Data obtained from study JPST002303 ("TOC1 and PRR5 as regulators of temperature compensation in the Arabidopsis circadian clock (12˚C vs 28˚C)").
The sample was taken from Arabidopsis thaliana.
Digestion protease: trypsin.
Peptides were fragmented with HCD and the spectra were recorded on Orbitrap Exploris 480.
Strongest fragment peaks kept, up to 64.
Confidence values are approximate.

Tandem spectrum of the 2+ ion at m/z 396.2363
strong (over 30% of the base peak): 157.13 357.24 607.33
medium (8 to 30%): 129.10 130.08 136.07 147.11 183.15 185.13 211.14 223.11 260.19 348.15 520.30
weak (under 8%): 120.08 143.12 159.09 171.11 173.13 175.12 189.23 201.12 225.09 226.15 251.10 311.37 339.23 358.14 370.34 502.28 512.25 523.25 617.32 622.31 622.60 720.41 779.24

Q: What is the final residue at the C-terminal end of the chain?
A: K, that is, lysine.

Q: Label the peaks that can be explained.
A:
y1	147.11
y2	260.19
y3	357.24
y4	520.30
y5	607.33
y6	720.41
b2	185.13
y1-18	129.10
y1-17	130.08
y3-18	339.23
a2	157.13
LS-28 internal	173.13
PL-28 internal	183.15
LS internal	201.12
PL internal	211.14
SY-28 internal	223.11
SY internal	251.10
SYP internal	348.15
immonium Y	136.07

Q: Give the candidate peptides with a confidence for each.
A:
1) ALSYPLK - 0.99

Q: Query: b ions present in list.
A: b2.

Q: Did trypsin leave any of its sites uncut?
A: Missed sites: 0.

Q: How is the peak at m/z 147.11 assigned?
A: That's y1 at m/z 147.11, in other words the last residue (K), charge 1+.